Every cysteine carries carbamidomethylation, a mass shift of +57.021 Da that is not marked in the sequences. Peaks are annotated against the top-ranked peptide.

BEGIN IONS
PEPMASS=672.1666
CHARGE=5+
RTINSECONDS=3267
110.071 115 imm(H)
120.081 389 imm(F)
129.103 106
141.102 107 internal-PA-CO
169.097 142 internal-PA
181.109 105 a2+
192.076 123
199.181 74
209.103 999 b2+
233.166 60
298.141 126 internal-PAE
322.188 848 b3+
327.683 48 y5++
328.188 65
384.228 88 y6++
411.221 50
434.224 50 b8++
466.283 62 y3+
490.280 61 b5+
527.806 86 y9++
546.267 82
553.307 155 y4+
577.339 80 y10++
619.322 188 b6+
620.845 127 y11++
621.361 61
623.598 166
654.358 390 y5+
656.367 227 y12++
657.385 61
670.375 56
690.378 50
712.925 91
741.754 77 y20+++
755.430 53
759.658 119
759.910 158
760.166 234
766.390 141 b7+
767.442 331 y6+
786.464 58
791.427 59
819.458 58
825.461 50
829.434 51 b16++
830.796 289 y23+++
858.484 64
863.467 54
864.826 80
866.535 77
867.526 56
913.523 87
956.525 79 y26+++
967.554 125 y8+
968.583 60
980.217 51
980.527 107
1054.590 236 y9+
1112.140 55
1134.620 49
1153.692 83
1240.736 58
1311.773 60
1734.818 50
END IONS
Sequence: AHLPAEFTPAVHASLDKFLASVSTVLTSKYR, probability 99%
Molecular formula: C154H242N40O44; Monoisotopic mass: 3355.7929 Da; From protein: Hemoglobin subunit alpha (HBA1, P69905); Neutral mass: 3355.797 Da

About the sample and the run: The material is from Homo sapiens. The technique used to fragment the peptides was HCD.